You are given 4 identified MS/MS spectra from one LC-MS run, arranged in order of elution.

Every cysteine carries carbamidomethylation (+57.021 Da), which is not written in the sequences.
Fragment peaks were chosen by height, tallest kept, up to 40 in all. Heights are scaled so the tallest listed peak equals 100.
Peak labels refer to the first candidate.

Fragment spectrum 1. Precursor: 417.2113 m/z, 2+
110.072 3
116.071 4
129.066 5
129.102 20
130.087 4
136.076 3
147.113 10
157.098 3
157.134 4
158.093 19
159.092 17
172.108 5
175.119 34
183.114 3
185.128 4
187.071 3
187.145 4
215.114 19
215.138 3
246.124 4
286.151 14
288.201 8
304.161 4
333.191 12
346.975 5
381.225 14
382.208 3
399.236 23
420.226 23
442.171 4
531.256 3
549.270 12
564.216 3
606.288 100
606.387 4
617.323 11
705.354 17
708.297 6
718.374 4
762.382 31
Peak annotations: 147.113 -> y1 +K; 333.191 -> y2 +W; 420.226 -> y3 +S; 549.270 -> y4 +Q(+0.98); 606.288 -> y5 +G; 705.354 -> y6 +V; 762.382 -> y7 +G; 129.066 -> b2 +AG; 129.102 -> y1-H2O; 130.087 -> y1-NH3; 531.256 -> y4-H2O; 157.098 -> int GV; 187.071 -> int GQ(+0.98); 159.092 -> immonium W
Proposed peptide: AGVGQ(+0.98)SWK (99%)
PTMs: deamidation on Q5
Bond coverage: 7 of 7

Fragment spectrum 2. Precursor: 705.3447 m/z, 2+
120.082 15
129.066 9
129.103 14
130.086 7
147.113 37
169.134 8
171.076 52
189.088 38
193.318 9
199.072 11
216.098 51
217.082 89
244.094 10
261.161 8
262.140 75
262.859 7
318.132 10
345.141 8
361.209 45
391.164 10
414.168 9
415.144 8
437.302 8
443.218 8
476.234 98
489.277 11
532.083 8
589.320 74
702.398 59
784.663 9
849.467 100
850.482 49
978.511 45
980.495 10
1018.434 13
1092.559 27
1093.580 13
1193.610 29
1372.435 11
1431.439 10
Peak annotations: 147.113 -> y1 +K; 262.140 -> y2 +D; 361.209 -> y3 +V; 476.234 -> y4 +D; 589.320 -> y5 +I; 702.398 -> y6 +L; 849.467 -> y7 +F; 978.511 -> y8 +E; 1092.559 -> y9 +N; 1193.610 -> y10 +T; 217.082 -> b2 +TN(+0.98); 318.132 -> b3 +T; 129.103 -> y1-H2O; 130.086 -> y1-NH3; 199.072 -> b2-H2O; 414.168 -> b4-H2O; 415.144 -> b4-NH3; 189.088 -> a2; 216.098 -> int TN; 244.094 -> int NE; 261.161 -> int FL; 345.141 -> int TNE; 391.164 -> int NEF; 120.082 -> immonium F
Proposed peptide: TN(+0.98)TNEFLIDVDK (99%)
PTMs: deamidation on N2
Bond coverage: 10 of 11

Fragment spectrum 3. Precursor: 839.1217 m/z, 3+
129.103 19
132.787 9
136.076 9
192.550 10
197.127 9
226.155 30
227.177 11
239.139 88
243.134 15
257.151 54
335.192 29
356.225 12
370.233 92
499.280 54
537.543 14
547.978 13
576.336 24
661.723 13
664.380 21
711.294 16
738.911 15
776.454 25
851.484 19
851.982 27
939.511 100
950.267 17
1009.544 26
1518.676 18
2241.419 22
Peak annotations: 335.192 -> y3 +STK; 576.336 -> y5 +QI; 776.454 -> y7 +TV; 939.511 -> y8 +Y; 738.911 -> y13++; 851.484 -> y15++ +PK; 257.151 -> b2 +(+42.01)-TI; 370.233 -> b3 +L; 499.280 -> b4 +E; 129.103 -> y1-H2O; 239.139 -> b2-H2O; 226.155 -> int PK; 227.177 -> int IL; 243.134 -> int LE; 664.380 -> int PKPVNQ; 136.076 -> immonium Y; 851.982 -> y15++ isotope
Proposed peptide: (+42.01)-TILEWEPKPVNQVYTVQISTK (90%)
PTMs: acetylation on the N-terminus
Bond coverage: 9 of 20

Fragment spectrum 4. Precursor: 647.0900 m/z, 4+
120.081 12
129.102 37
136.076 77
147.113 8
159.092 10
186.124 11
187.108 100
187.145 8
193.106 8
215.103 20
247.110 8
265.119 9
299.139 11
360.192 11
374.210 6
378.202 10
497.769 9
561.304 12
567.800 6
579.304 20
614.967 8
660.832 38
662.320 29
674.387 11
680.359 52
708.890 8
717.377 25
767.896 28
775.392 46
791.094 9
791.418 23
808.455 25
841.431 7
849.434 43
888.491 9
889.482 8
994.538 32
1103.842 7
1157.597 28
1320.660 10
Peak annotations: 147.113 -> y1 +K; 680.359 -> y7; 808.455 -> y8 +K; 994.538 -> y9 +W; 497.769 -> y9++; 1157.597 -> y10 +Y; 579.304 -> y10++; 1320.660 -> y11 +Y; 660.832 -> y11++; 717.377 -> y12++ +L; 767.896 -> y13++ +T; 849.434 -> y14++ +Y; 791.094 -> y20+++; 215.103 -> b2 +DV; 662.320 -> b6; 775.392 -> b7 +L; 888.491 -> b8 +I; 129.102 -> y1-H2O; 791.418 -> y8-NH3; 567.800 -> b10-H2O++; 187.108 -> a2; 186.124 -> int GK; 247.110 -> int YT-H2O; 265.119 -> int YT; 360.192 -> int IYT-H2O; 378.202 -> int IYT; 120.081 -> immonium F; 136.076 -> immonium Y; 159.092 -> immonium W
Proposed peptide: DVFGKDLIYTLYYWKSSSSGKK (99%)
PTMs: none
Bond coverage: 12 of 21

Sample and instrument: organism=Homo sapiens. Protease used: trypsin. The method of fragmentation was HCD.